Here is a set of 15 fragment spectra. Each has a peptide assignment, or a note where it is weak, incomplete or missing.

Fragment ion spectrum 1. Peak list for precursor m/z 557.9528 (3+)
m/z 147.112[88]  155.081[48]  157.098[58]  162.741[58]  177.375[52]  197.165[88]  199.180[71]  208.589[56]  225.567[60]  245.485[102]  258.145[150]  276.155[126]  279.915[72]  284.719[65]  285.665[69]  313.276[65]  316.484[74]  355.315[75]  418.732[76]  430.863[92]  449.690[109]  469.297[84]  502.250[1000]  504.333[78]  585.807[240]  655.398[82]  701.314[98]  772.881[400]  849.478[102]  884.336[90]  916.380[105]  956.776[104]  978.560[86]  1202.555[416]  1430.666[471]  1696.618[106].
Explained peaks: 147.11 [y1]; 276.16 [y2]; 502.25 [y4]; 1202.56 [y11]; 1430.67 [y13]; 585.81 [b11++]; 258.15 [y2-H2O]; 155.08 [internal GP]
Assignment: KLLDGPSTDKDPEEK
How sure: fairly high
Formula: C71H118N18O28
Share of listed intensity explained: 50%
Bond coverage: 5 of 14
Neutral mass: 1670.837 Da

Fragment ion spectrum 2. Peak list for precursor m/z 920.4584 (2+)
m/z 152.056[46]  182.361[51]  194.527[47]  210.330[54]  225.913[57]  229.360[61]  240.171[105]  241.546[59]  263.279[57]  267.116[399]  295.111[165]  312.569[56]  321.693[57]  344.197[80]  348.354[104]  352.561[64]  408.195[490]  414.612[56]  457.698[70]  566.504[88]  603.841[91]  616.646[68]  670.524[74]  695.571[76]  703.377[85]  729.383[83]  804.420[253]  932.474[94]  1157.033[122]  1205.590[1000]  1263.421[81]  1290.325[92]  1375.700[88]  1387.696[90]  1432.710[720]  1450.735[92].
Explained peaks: 703.38 [y6]; 804.42 [y7]; 932.47 [y8]; 1205.59 [y10]; 1375.70 [y12]; 1432.71 [y13]; 295.11 [b2]; 408.20 [b3]; 344.20 [b3-CH4SO]; 267.12 [a2]
Assignment: M[+15.9949]FIGGLSWQTTQEGLR
How sure: fairly high
Formula: C81H126N22O25S
Share of listed intensity explained: 64%
Bond coverage: 7 of 15
Neutral mass: 1838.902 Da

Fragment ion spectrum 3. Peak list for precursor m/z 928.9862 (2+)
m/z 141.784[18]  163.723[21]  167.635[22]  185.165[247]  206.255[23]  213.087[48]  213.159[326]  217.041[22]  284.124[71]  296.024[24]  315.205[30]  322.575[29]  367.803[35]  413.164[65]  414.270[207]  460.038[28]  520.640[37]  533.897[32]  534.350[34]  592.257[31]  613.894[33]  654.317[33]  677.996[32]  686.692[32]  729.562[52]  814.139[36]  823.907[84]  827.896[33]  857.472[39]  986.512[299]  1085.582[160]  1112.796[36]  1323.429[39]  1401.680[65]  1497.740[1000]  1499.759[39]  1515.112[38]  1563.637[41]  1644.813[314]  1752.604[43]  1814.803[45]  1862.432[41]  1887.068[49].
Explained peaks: 414.27 [y4]; 857.47 [y8]; 986.51 [y9]; 1085.58 [y10]; 1497.74 [y14]; 1644.81 [y15]; 213.16 [b2]; 185.17 [a2]; 213.09 [internal PD]; 284.12 [internal PDA]; 413.16 [internal PDAE]
Assignment: VIFPDAEVEDITNPGLK
How sure: fairly high
Formula: C84H133N19O28
Share of listed intensity explained: 71%
Bond coverage: 6 of 16
Neutral mass: 1855.958 Da

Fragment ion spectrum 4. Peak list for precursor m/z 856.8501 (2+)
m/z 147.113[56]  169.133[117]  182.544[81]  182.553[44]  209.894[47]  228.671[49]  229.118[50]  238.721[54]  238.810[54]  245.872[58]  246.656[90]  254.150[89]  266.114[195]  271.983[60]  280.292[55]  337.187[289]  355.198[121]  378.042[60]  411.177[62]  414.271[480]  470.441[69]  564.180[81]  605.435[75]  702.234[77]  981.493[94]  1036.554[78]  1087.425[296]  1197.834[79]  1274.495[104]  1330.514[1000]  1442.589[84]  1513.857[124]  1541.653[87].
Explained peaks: 147.11 [y1]; 1087.43 [y9]; 1330.51 [y12]; 266.11 [b3-H2O]; 254.15 [internal GPV]
Assignment: EGPVGGESDSEDMFEK
How sure: low
Neutral mass: 1711.686 Da

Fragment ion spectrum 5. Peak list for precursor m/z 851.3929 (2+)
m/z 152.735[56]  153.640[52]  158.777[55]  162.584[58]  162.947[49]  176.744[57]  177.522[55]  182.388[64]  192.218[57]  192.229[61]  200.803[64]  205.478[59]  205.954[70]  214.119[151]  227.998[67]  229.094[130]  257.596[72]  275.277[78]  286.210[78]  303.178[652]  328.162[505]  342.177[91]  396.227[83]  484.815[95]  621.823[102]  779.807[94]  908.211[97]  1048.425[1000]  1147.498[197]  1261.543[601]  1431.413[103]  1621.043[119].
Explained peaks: 303.18 [y2]; 1048.43 [y9]; 1147.50 [y10]; 1261.54 [y11]; 214.12 [b2]; 328.16 [b3]; 229.09 [internal NN]; 342.18 [internal NNL]
Assignment: VNNLNVEENNSGDQR
How sure: fairly high
Formula: C66H108N24O29
Share of listed intensity explained: 66%
Bond coverage: 6 of 14
Neutral mass: 1700.771 Da

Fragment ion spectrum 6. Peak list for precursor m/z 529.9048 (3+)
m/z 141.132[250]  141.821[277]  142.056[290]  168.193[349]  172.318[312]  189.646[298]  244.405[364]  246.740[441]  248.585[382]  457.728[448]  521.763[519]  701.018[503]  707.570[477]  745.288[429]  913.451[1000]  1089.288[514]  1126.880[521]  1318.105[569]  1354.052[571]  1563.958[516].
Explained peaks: 913.45 [y8]
Assignment: NEGSESAPEGQAQQR
How sure: low
Neutral mass: 1586.693 Da

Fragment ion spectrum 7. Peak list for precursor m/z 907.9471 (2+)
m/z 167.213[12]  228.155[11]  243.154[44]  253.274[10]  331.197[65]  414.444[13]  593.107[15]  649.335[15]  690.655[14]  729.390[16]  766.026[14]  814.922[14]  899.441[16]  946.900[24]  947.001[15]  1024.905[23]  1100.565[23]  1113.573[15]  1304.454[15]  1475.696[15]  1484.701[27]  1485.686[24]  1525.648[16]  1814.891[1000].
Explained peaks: 331.20 [y3]; 1100.57 [y12]; 814.92 [y17++]; 1484.70 [b16]; 729.39 [y8-NH3]; 899.44 [parent-NH3++]; 1814.89 [parent]
Assignment: GEATAERPGEAAVASSPSK
How sure: low
Neutral mass: 1813.880 Da

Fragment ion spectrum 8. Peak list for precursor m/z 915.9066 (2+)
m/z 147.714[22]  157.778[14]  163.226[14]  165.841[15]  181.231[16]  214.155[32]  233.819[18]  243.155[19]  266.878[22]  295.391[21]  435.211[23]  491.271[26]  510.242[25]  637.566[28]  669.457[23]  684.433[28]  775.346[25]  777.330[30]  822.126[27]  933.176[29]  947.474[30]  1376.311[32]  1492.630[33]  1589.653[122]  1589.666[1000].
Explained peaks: 775.35 [y11]; 1492.63 [y22]; 1589.67 [y23]; 214.16 [a2]
Assignment: QIPGGGSGGGGSGSGGGGGGSGGGR
How sure: low
Neutral mass: 1829.799 Da

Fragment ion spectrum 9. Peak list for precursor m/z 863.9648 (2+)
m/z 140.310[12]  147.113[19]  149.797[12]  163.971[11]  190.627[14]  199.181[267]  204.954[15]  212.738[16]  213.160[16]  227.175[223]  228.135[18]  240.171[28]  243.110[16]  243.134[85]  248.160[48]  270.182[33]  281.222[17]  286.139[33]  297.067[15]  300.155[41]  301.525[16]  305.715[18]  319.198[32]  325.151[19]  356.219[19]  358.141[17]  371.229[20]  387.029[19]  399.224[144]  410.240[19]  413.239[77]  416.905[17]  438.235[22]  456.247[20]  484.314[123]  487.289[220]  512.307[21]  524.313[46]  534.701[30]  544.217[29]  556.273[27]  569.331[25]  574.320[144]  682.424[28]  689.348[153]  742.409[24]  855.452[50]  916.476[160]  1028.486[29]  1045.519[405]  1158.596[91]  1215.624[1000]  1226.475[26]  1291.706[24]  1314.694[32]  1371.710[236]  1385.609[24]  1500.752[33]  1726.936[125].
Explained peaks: 147.11 [y1]; 248.16 [y2]; 319.20 [y3]; 487.29 [y5]; 574.32 [y6]; 689.35 [y7]; 916.48 [y9]; 1045.52 [y10]; 1158.60 [y11]; 1215.62 [y12]; 1314.69 [y13]; 1371.71 [y14]; 1500.75 [y15]; 227.18 [b2]; 356.22 [b3]; 413.24 [b4]; 512.31 [b5]; 569.33 [b6]; 1028.49 [y10-NH3]; 199.18 [a2]; 484.31 [a5]; 855.45 [parent-NH3++]; 228.14 [internal NL]; 243.13 [internal LE]; 270.18 [internal VGL]; 286.14 [internal EGV]; 300.16 [internal LEG]; 399.22 [internal LEGV]
Assignment: LLEGVGLENLDSPAATK
How sure: high
Formula: C75H127N19O27
Share of listed intensity explained: 83%
Bond coverage: 13 of 16
Neutral mass: 1725.915 Da

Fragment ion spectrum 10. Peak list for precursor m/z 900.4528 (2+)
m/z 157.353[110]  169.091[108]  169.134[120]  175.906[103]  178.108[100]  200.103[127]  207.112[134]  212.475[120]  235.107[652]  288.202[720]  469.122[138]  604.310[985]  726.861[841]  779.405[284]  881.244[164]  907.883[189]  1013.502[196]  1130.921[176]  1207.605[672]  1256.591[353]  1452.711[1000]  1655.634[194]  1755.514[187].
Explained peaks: 288.20 [y2]; 779.41 [y7]; 1013.50 [y9]; 1256.59 [y11]; 1452.71 [y13]; 726.86 [y13++]; 235.11 [b2]; 207.11 [a2]
Assignment: AYLPVNESFGFTADLR
How sure: fairly high
Formula: C83H122N20O25
Share of listed intensity explained: 54%
Bond coverage: 6 of 15
Neutral mass: 1798.891 Da

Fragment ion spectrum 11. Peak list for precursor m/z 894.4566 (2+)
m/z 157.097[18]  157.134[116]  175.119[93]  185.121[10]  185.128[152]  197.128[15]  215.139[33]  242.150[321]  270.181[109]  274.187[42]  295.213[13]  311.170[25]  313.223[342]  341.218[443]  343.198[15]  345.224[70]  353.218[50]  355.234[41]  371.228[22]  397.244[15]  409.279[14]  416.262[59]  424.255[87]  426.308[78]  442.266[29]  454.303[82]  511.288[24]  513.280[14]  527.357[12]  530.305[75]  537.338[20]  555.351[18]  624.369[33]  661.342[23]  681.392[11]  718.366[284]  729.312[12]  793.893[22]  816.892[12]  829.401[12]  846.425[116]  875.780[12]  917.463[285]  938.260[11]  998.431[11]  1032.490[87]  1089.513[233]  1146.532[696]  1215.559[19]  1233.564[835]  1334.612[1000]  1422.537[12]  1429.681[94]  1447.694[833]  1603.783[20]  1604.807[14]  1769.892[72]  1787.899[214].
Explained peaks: 175.12 [y1]; 274.19 [y2]; 345.22 [y3]; 416.26 [y4]; 530.31 [y5]; 661.34 [y6]; 718.37 [y7]; 846.43 [y8]; 917.46 [y9]; 1032.49 [y10]; 1089.51 [y11]; 1146.53 [y12]; 1233.56 [y13]; 1334.61 [y14]; 1447.69 [y15]; 1603.78 [y17]; 185.13 [b2]; 242.15 [b3]; 341.22 [b4]; 454.30 [b5]; 555.35 [b6]; 513.28 [y5-NH3]; 829.40 [y8-NH3]; 1215.56 [y13-H2O]; 1429.68 [y15-H2O]; 537.34 [b6-H2O]; 624.37 [b7-H2O]; 681.39 [b8-H2O]; 157.13 [a2]; 313.22 [a4]; 426.31 [a5]; 527.36 [a6]; 1787.90 [parent]; 157.10 [internal GV]; 197.13 [internal LT-H2O]; 215.14 [internal LT]; 270.18 [internal IGV]; 371.23 [internal GVLT]
Assignment: AIGVLTSGGDAQGMNAAVR
How sure: high
Formula: C73H126N24O26S
Share of listed intensity explained: 93%
Bond coverage: 17 of 18
Neutral mass: 1786.899 Da

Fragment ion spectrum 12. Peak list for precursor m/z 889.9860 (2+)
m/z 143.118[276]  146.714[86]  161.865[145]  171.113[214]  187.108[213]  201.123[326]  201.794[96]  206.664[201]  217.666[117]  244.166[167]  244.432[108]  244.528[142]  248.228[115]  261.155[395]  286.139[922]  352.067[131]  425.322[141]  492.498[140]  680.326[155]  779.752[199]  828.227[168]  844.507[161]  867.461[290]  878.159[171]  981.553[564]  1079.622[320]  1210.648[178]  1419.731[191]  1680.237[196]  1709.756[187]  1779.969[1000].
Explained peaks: 261.16 [y2]; 867.46 [y7]; 1079.62 [y9]; 171.11 [b2]; 286.14 [b3]; 143.12 [a2]
Assignment: GLDVDSLVIEHIQVNK
How sure: fairly high
Formula: C78H131N21O26
Share of listed intensity explained: 31%
Bond coverage: 5 of 15
Neutral mass: 1777.957 Da

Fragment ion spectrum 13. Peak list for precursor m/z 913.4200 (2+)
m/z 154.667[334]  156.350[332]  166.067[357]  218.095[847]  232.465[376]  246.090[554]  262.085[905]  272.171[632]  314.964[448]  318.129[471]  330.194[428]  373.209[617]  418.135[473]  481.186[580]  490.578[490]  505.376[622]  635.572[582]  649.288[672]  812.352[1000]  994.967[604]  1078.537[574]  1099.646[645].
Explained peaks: 373.21 [y3]; 649.29 [y5]; 812.35 [y6]; 246.09 [b2]; 218.10 [a2]
Assignment: NMIDAGDALIYM[+15.9949]EPEK
How sure: fairly high
Formula: C78H124N18O28S2
Share of listed intensity explained: 29%
Bond coverage: 4 of 15
Neutral mass: 1824.825 Da

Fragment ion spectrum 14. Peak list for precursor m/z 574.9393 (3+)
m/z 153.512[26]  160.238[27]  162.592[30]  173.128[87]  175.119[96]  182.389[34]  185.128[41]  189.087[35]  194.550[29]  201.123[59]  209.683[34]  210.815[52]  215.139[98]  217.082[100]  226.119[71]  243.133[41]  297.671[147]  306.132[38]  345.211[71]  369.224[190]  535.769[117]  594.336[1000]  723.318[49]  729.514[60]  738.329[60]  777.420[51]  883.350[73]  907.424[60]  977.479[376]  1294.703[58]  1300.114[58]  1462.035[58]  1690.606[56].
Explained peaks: 175.12 [y1]; 369.22 [y3]; 594.34 [y5]; 297.67 [y5++]; 226.12 [b3]; 883.35 [b11-H2O]; 189.09 [internal ST]; 217.08 [internal SE]
Assignment: APGNGDGGSTSEVPQPPR
How sure: low
Neutral mass: 1721.796 Da

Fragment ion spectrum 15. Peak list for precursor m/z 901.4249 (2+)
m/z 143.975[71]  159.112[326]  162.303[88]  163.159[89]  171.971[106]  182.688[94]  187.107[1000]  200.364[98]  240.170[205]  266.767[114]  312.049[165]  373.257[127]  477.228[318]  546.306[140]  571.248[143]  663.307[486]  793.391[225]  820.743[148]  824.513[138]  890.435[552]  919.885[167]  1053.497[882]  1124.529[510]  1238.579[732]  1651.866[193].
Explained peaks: 477.23 [y4]; 663.31 [y5]; 890.44 [y8]; 1053.50 [y9]; 1124.53 [y10]; 1238.58 [y11]; 187.11 [b2]; 159.11 [a2]
Assignment: SVVDYNAYAGVWSQDK
How sure: fairly high
Formula: C81H116N20O27
Share of listed intensity explained: 68%
Bond coverage: 7 of 15
Neutral mass: 1800.835 Da

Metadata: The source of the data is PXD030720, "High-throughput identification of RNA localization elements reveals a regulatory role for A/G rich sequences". Taxon: Mus musculus. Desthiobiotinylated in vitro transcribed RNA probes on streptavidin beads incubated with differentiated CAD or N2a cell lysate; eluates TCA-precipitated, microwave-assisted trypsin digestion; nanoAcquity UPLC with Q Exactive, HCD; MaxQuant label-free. Proteolytic enzyme: trypsin. The instrument was Q Exactive HF. Peaks come from MaxQuant's processed lists, in which most multiply charged fragments are given as 1+.